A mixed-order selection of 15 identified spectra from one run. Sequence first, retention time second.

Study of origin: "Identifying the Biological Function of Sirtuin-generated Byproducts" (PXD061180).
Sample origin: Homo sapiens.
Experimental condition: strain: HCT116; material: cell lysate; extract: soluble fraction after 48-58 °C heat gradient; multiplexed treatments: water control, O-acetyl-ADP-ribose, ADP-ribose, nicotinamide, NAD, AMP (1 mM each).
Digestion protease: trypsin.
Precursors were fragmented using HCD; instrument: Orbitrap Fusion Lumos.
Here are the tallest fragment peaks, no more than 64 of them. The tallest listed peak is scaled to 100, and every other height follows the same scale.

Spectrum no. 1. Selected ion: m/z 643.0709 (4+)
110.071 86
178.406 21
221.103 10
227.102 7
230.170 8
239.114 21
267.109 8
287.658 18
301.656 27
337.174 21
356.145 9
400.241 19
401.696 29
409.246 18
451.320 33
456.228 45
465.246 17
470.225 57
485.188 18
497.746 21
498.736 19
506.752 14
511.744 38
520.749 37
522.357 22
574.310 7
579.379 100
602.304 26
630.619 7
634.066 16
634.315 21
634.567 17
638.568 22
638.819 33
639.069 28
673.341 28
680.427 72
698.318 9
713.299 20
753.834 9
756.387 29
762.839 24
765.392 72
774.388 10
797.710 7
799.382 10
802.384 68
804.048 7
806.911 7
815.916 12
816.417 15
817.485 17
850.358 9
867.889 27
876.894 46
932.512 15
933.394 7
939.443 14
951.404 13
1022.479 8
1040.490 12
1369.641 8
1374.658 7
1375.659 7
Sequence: [+304.2071]-C[+57.0215]HAEHTPEEEIDHTGAK[+304.2071]
Confidence: 0.99
Could also be: nothing close
Annotated peaks: 579.38 is y3; 110.07 is Imm-H; 680.43 is y4; 765.39 is y11++; 802.38 is b4; 470.23 is b5++; 876.89 is b12++; 511.74 is b6-H2O++; 520.75 is b6++; 638.82 is p-NH3++++; 451.32 is y1; 401.70 is b4++; 756.39 is y11-H2O++; 673.34 is b3; 639.07 is p-NH3++++ isotope; 301.66 is b2++; 867.89 is b12-H2O++; 602.30 is b2; 762.84 is b10++; 638.57 is p-H2O++++; 522.36 is y2; 239.11 is HT internal; 337.17 is b3++; 713.30 is PEEEID internal; 400.24 is y5-H2O++; 485.19 is PEEE internal; 409.25 is y5++; 465.25 is b1; 817.49 is y5; 816.42 is y12++ isotope; 932.51 is y6; 939.44 is b5; 815.92 is y12++; 1040.49 is b6; 774.39 is a4; 221.10 is HT-H2O internal; 753.83 is b10-H2O++; 356.15 is PEE internal; 698.32 is b9++; 1022.48 is b6-H2O; 267.11 is EH internal; 574.31 is a2; 227.10 is PE internal; 806.91 is y12-H2O++; 630.62 is b13+++
RT: 10.1 min

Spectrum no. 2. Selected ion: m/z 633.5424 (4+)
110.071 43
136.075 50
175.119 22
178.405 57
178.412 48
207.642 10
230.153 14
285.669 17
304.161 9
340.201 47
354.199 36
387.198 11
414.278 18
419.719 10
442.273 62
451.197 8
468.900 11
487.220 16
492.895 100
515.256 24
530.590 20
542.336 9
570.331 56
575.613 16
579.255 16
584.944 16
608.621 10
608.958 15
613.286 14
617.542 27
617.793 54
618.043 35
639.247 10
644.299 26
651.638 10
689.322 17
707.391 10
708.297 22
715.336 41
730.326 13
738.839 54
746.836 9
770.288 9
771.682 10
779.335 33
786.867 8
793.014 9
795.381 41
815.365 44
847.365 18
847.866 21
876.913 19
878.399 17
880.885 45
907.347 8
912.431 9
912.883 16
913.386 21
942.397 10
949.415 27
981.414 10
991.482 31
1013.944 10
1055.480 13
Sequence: [+304.2071]-HQHMHDRDDLYAEQM[+15.9949]ER
Confidence: 0.99
Could also be: nothing close
Annotated peaks: 492.90 is b9+++; 442.27 is b1; 570.33 is b2; 617.79 is p-CH4SO++++ isotope; 738.84 is b9++; 136.08 is Imm-Y; 880.89 is y14-CH4SO++; 815.37 is y13-CH4SO++; 110.07 is Imm-H; 715.34 is y6-CH4SO; 795.38 is b10++; 354.20 is b3++; 618.04 is p-CH4SO++++ 2nd isotope; 779.34 is y6; 991.48 is y8-CH4SO; 617.54 is p-CH4SO++++; 949.42 is y15-CH4SO++; 644.30 is y5-CH4SO; 515.26 is y4-CH4SO; 708.30 is y5; 175.12 is y1; 913.39 is y14++ isotope; 847.87 is y13++ isotope; 530.59 is b10+++; 876.91 is b11++; 847.37 is y13++; 414.28 is a1; 878.40 is y7-CH4SO; 285.67 is b2++; 584.94 is b11+++; 912.88 is y14++; 579.26 is y4; 608.96 is b12+++ isotope; 730.33 is b9-NH3++; 1055.48 is y8; 387.20 is y3-CH4SO; 651.64 is b13+++; 608.62 is b12+++; 707.39 is b3; 942.40 is y7; 981.41 is y15++; 419.72 is b4++; 304.16 is y2; 912.43 is b12++; 542.34 is a2; 786.87 is b10-NH3++; 451.20 is y3
RT: 8.2 min

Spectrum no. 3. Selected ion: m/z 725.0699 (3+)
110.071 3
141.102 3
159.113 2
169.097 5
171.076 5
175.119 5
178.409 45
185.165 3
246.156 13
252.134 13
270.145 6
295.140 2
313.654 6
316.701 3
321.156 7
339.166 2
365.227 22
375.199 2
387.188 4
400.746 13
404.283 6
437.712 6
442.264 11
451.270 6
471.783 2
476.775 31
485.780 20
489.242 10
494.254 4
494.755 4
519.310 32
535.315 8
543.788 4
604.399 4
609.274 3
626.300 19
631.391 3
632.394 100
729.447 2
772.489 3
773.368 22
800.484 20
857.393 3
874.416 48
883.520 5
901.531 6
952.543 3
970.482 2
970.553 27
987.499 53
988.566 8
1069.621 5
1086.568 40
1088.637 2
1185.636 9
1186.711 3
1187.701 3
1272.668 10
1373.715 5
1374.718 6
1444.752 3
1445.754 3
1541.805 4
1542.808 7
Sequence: [+304.2071]-VDLPATSVVITFHNEAR
Confidence: 0.99
Could also be: nothing close
Annotated peaks: 632.39 is b3; 987.50 is y8; 874.42 is y7; 1086.57 is y9; 519.31 is b2; 970.55 is b7-H2O; 773.37 is y6; 800.48 is b5; 626.30 is y5; 252.13 is PAT-H2O internal; 246.16 is y2; 489.24 is y4; 1272.67 is y11; 1185.64 is y10; 988.57 is b7; 1542.81 is y14 isotope; 270.15 is PAT internal; 437.71 is y7++; 404.28 is b1; 901.53 is b6; 313.65 is y5++; 1374.72 is y12 isotope; 1069.62 is b8-H2O; 175.12 is y1; 1373.72 is y12; 169.10 is PA internal; 883.52 is b6-H2O; 1541.81 is y14; 387.19 is y6++; 494.76 is y8++ isotope; 604.40 is a3; 543.79 is y9++; 494.25 is y8++; 1445.75 is y13 isotope; 857.39 is y7-NH3; 141.10 is PA-CO internal; 772.49 is a5; 110.07 is Imm-H; 609.27 is y5-NH3; 1186.71 is b9; 1444.75 is y13; 375.20 is y3; 970.48 is y8-NH3; 729.45 is b4
RT: 70.7 min

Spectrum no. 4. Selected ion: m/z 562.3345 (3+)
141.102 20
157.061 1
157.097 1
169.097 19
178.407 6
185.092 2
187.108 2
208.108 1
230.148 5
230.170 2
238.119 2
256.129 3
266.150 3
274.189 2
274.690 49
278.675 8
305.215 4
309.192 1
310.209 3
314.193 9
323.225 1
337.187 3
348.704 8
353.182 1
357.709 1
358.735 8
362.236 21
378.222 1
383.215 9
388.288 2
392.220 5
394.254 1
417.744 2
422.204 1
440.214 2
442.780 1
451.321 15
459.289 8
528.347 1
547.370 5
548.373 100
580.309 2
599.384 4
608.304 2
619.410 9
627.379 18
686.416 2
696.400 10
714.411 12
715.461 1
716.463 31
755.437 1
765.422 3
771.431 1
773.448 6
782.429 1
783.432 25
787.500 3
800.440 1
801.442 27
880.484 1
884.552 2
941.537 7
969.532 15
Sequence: [+304.2071]-GPPASSPAPAPK[+304.2071]
Confidence: 0.99
Could also be: nothing close
Annotated peaks: 548.37 is y2; 274.69 is y2++; 716.46 is y4; 801.44 is b6; 783.43 is b6-H2O; 362.24 is b1; 141.10 is PA-CO internal; 169.10 is PA internal; 627.38 is b4; 451.32 is y1; 969.53 is b8; 714.41 is b5; 696.40 is b5-H2O; 619.41 is y3; 459.29 is b2; 358.74 is y4++; 941.54 is a8; 773.45 is a6; 599.38 is a4; 305.22 is whole tag; 787.50 is y5; 310.21 is y3++; 256.13 is PAS internal; 266.15 is PPA internal; 337.19 is PAPA internal; 884.55 is y6; 686.42 is a5; 185.09 is SP internal; 238.12 is PAS-H2O internal; 440.21 is PPASS internal; 394.25 is y5++; 442.78 is y6++; 528.35 is a3; 880.48 is b7-H2O; 157.10 is SP-CO internal; 353.18 is PPAS internal
RT: 15.2 min

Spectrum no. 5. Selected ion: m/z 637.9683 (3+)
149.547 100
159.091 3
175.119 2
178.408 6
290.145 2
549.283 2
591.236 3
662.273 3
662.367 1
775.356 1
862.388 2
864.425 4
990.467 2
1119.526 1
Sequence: [+304.2071]-DELSDWSLAGEDDR
Confidence: 0.99
Could also be: nothing close
Annotated peaks: 864.43 is b5; 662.27 is y6; 591.24 is y5; 159.09 is Imm-W; 290.15 is y2; 862.39 is y8; 549.28 is b2; 175.12 is y1; 1119.53 is b7-H2O; 662.37 is b3; 775.36 is y7
RT: 45.7 min

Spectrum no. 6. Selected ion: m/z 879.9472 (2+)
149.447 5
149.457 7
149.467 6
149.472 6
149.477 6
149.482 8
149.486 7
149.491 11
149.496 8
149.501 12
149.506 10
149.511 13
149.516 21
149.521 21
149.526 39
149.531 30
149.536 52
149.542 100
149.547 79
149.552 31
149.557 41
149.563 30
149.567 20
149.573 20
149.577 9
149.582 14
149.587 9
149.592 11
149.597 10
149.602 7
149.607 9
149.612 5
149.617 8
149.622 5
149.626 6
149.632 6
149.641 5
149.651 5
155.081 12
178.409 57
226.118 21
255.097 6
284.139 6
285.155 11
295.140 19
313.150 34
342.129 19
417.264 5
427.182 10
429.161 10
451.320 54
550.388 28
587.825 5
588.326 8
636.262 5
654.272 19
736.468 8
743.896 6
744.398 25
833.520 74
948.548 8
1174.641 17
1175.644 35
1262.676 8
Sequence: [+42.0106]-TEPGASPEDPWVK[+304.2071]
Confidence: 0.99
Could also be: nothing close
Annotated peaks: 833.52 is y4; 451.32 is y1; 550.39 is y2; 1174.64 is y7; 427.18 is b4; 736.47 is y3; 948.55 is y5; 255.10 is b2-H2O; 743.90 is y11++; 587.83 is y7++
RT: 41.3 min

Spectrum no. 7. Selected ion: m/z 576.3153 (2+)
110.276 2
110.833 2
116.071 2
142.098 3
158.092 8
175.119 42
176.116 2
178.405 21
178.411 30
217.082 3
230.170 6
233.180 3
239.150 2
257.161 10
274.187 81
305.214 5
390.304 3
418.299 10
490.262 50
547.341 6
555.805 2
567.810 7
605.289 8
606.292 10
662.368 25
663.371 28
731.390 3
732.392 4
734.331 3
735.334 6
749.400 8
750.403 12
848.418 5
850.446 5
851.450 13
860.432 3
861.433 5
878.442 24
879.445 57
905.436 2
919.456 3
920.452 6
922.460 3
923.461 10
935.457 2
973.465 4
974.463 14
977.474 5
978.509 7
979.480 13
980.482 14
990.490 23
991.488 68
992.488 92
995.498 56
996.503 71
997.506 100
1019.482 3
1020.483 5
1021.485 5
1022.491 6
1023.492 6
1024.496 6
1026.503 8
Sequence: [+304.2071]-LEDSEVR
Confidence: 0.99
Could also be: nothing close
Annotated peaks: 274.19 is y2; 490.26 is y4; 175.12 is y1; 662.37 is b3; 878.44 is b5; 418.30 is b1; 257.16 is y2-NH3; 158.09 is y1-NH3; 749.40 is b4; 605.29 is y5; 547.34 is b2; 850.45 is a5; 305.21 is whole tag; 734.33 is y6; 860.43 is b5-H2O; 390.30 is a1; 731.39 is b4-H2O
RT: 12.5 min

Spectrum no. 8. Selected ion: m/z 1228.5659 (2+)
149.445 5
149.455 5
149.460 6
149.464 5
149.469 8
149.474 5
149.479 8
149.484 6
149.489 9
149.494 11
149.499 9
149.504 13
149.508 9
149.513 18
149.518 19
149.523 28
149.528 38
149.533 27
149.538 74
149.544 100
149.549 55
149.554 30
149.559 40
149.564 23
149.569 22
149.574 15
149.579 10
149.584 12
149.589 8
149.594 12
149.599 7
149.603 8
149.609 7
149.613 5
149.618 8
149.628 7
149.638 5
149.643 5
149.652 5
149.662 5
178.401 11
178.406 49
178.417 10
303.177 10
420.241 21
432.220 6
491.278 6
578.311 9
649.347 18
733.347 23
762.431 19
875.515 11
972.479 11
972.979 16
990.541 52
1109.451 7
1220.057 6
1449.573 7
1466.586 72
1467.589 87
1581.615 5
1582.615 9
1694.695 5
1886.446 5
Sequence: [+304.2071]-DASALLDPMEC[+57.0215]TDTAEEQR
Confidence: 0.99
Could also be: nothing close
Annotated peaks: 1467.59 is y12 isotope; 1466.59 is y12; 990.54 is b7; 733.35 is y6; 420.24 is b1; 762.43 is b5; 649.35 is b4; 875.52 is b6; 303.18 is y2; 578.31 is b3; 1582.62 is y13 isotope; 1449.57 is y12-NH3; 1109.45 is y9; 491.28 is b2; 432.22 is y3; 1220.06 is p-NH3++; 1694.70 is y14; 1581.62 is y13
RT: 51.6 min

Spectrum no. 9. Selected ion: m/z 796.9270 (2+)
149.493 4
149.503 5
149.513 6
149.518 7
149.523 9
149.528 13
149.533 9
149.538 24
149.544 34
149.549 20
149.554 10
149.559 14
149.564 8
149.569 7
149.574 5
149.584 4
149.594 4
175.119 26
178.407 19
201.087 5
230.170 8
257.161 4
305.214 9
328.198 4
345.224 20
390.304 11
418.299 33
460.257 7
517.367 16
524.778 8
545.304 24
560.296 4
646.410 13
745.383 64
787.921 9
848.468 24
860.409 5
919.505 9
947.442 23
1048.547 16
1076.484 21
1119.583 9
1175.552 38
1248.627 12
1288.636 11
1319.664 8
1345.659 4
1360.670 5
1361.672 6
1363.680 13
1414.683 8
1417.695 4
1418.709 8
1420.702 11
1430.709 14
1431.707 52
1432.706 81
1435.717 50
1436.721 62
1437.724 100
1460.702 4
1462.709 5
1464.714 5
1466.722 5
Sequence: [+304.2071]-LVESDAEAEAVR
Confidence: 0.99
Could also be: nothing close
Annotated peaks: 745.38 is y7; 1175.55 is y11; 418.30 is b1; 175.12 is y1; 848.47 is b5; 545.30 is y5; 947.44 is y9; 1076.48 is y10; 345.22 is y3; 1048.55 is b7; 517.37 is b2; 646.41 is b3; 1248.63 is b9; 390.30 is a1; 919.51 is b6; 305.21 is whole tag; 787.92 is p-H2O++; 1119.58 is b8; 1319.66 is b10; 860.41 is y8; 257.16 is y2-NH3; 328.20 is y3-NH3
RT: 20.6 min

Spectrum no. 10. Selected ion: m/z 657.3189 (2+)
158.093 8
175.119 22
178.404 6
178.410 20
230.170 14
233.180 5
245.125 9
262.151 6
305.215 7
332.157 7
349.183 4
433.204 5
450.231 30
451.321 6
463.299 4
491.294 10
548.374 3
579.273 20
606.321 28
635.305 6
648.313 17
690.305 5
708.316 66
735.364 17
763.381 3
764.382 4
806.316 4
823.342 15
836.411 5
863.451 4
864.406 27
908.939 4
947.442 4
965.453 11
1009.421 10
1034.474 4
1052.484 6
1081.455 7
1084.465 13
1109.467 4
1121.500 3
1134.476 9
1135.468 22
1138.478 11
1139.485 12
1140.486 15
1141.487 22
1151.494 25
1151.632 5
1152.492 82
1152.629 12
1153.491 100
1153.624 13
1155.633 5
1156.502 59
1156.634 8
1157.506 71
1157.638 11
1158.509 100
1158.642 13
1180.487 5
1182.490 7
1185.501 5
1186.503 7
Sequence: [+304.2071]-WDEETSSR
Confidence: 0.99
Could also be: nothing close
Annotated peaks: 708.32 is y6; 450.23 is y4; 606.32 is b2; 864.41 is b4; 175.12 is y1; 579.27 is y5; 648.31 is p-H2O++; 735.36 is b3; 823.34 is y7; 965.45 is b5; 491.29 is b1; 245.13 is y2-NH3; 158.09 is y1-NH3; 305.22 is whole tag; 332.16 is y3-NH3; 262.15 is y2; 1052.48 is b6; 836.41 is a4; 690.31 is y6-H2O; 433.20 is y4-NH3; 349.18 is y3; 947.44 is b5-H2O; 463.30 is a1; 1034.47 is b6-H2O; 806.32 is y7-NH3; 1121.50 is b7-H2O
RT: 11.9 min

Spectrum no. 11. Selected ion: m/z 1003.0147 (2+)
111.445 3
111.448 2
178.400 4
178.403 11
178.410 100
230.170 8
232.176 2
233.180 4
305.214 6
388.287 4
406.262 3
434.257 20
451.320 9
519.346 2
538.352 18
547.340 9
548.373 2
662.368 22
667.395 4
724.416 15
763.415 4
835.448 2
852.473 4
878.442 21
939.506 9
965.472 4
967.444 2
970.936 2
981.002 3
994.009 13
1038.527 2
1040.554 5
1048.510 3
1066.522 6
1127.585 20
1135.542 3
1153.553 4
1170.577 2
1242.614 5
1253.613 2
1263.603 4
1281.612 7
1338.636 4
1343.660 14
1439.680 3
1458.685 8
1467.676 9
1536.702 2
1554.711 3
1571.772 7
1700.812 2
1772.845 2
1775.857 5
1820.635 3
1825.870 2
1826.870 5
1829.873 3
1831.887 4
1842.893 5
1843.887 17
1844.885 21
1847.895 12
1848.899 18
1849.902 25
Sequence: [+304.2071]-EIDTDSTSQGESK[+304.2071]
Confidence: 0.99
Could also be: nothing close
Annotated peaks: 662.37 is b3; 878.44 is b5; 434.26 is b1; 1127.59 is y8; 538.35 is y2; 724.42 is y4; 1343.66 is y10; 994.01 is p-H2O++; 1467.68 is b11; 939.51 is y6; 451.32 is y1; 547.34 is b2; 1458.69 is y11; 1571.77 is y12; 1281.61 is b9; 1066.52 is b7; 305.21 is whole tag; 1040.55 is y7; 1242.61 is y9; 1153.55 is b8; 852.47 is y5; 667.40 is y3; 965.47 is b6; 763.42 is b4; 1338.64 is b10; 1263.60 is b9-H2O; 1554.71 is b12; 1048.51 is b7-H2O; 1135.54 is b8-H2O; 406.26 is a1; 1439.68 is a11; 1253.61 is a9; 835.45 is y5-NH3; 519.35 is a2; 1038.53 is a7; 1536.70 is b12-H2O
RT: 12.5 min

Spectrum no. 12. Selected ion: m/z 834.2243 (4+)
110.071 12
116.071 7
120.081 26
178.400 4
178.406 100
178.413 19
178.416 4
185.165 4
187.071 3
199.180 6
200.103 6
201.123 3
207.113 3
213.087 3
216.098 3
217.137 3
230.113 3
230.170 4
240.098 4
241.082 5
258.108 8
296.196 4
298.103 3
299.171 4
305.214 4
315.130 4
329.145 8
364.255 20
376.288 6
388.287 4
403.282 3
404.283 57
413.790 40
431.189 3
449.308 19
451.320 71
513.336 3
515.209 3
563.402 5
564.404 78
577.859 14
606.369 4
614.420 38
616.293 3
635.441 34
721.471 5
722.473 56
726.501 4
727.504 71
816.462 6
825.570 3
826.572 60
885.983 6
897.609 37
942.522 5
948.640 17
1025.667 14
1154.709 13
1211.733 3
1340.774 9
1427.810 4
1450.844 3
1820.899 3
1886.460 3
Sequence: [+304.2071]-VPILVAQEGESSQQLNDSSVIISALK[+304.2071]
Confidence: 0.99
Could also be: nothing close
Annotated peaks: 564.40 is y2; 451.32 is y1; 727.50 is b4; 826.57 is b5; 404.28 is b1; 722.47 is y4; 614.42 is b3; 897.61 is b6; 635.44 is y3; 948.64 is y6; 1025.67 is b7; 1154.71 is b8; 1340.77 is b10; 258.11 is QE internal; 329.15 is AQE internal; 200.10 is AQ internal; 376.29 is a1; 305.21 is whole tag; 315.13 is QEG internal; 240.10 is QE-H2O internal; 1427.81 is b11; 299.17 is VAQ internal; 1450.84 is y11; 201.12 is IS internal; 1211.73 is b9; 230.11 is QE-CO internal; 216.10 is SQ internal; 187.07 is EG internal; 431.19 is SSQQ internal
RT: 84.4 min

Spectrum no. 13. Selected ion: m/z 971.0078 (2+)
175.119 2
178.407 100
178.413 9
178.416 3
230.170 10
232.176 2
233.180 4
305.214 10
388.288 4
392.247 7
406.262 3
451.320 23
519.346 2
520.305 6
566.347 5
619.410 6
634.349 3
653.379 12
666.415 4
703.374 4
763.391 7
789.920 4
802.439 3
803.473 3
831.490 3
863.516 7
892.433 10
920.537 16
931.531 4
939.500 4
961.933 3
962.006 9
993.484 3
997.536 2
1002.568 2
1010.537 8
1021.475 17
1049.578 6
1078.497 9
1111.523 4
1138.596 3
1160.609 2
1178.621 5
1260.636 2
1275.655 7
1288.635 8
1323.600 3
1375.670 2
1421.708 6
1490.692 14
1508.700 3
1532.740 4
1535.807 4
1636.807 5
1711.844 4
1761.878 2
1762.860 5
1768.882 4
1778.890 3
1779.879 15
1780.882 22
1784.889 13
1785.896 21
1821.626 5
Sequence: [+304.2071]-SQGGEEEGPLSDK[+304.2071]
Confidence: 0.99
Could also be: nothing close
Annotated peaks: 451.32 is y1; 1021.48 is b7; 920.54 is y6; 1490.69 is b12; 653.38 is y3; 305.21 is whole tag; 892.43 is b6; 962.01 is p-H2O++; 1078.50 is b8; 1288.64 is b10; 863.52 is y5; 392.25 is b1; 763.39 is b5; 520.31 is b2; 1421.71 is y11; 1049.58 is y7; 1178.62 is y8; 566.35 is y2; 1532.74 is y12-NH3; 634.35 is b4; 993.48 is a7; 1375.67 is b11; 1260.64 is a10; 1160.61 is y8-H2O
RT: 17.3 min

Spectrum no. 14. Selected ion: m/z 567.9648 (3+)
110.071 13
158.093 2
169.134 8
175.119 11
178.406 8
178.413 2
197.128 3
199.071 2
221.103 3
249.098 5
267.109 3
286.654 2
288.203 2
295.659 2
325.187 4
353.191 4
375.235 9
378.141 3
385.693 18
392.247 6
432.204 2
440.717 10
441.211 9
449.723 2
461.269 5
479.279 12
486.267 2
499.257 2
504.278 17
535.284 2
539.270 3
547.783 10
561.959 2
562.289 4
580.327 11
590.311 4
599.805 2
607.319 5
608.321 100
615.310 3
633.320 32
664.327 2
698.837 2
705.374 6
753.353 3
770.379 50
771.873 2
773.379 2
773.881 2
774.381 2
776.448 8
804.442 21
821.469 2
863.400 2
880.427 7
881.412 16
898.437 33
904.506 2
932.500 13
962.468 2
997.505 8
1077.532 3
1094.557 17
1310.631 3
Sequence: [+304.2071]-SSEPVQHEESIR
Confidence: 0.99
Could also be: nothing close
Annotated peaks: 608.32 is b3; 770.38 is y6; 898.44 is y7; 633.32 is y5; 804.44 is b5; 385.69 is y6++; 1094.56 is y9; 504.28 is y4; 881.41 is y7-NH3; 110.07 is Imm-H; 932.50 is b6; 479.28 is b2; 175.12 is y1; 580.33 is a3; 547.78 is y9++; 440.72 is y7-H2O++; 375.24 is y3; 441.21 is y7-NH3++; 169.13 is PV-CO internal; 997.51 is y8; 776.45 is a5; 880.43 is y7-H2O; 392.25 is b1; 705.37 is b4; 461.27 is b2-H2O; 249.10 is HE-H2O internal; 590.31 is b3-H2O; 562.29 is p-NH3+++; 325.19 is PVQ internal; 1310.63 is y11; 1077.53 is y9-NH3; 267.11 is HE internal; 753.35 is y6-NH3; 615.31 is y5-H2O; 197.13 is PV internal; 539.27 is y9-NH3++; 599.81 is b8++; 535.28 is b7++; 561.96 is p-H2O+++; 904.51 is a6; 698.84 is b10-H2O++; 288.20 is y2; 158.09 is y1-NH3; 664.33 is b9++; 499.26 is y8++; 486.27 is y4-H2O; 449.72 is y7++
RT: 9.6 min

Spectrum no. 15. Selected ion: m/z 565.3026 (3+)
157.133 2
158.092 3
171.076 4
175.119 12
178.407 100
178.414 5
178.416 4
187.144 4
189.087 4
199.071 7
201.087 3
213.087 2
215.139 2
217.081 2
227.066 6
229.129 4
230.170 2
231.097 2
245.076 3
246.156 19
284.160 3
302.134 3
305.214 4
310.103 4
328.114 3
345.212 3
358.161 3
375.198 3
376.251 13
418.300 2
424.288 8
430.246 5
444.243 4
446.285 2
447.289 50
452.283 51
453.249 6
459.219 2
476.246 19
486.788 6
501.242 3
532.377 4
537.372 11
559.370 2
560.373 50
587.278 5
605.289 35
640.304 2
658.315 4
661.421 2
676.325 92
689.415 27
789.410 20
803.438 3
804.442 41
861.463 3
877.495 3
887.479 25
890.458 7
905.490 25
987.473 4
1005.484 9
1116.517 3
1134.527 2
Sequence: [+304.2071]-AALEDTLAETEAR
Confidence: 0.99
Could also be: nothing close
Annotated peaks: 676.33 is y6; 447.29 is b2; 560.37 is b3; 804.44 is b5; 605.29 is y5; 689.42 is b4; 887.48 is b6-H2O; 905.49 is b6; 789.41 is y7; 476.25 is y4; 246.16 is y2; 376.25 is b1; 175.12 is y1; 1005.48 is y9; 890.46 is y8; 199.07 is DT-H2O internal; 227.07 is ED-H2O internal; 587.28 is y5-H2O; 658.32 is y6-H2O; 229.13 is y2-NH3; 189.09 is DT-CO internal; 305.21 is whole tag; 987.47 is y9-H2O; 187.14 is TL-CO internal; 532.38 is a3; 375.20 is y3; 245.08 is ED internal; 302.13 is AET internal; 158.09 is y1-NH3; 358.16 is LED internal; 877.50 is a6; 201.09 is AE internal; 1116.52 is y10-H2O; 661.42 is a4; 217.08 is DT internal; 1134.53 is y10; 231.10 is ET internal; 215.14 is TL internal; 213.09 is ET-H2O internal; 459.22 is y4-NH3
RT: 35.0 min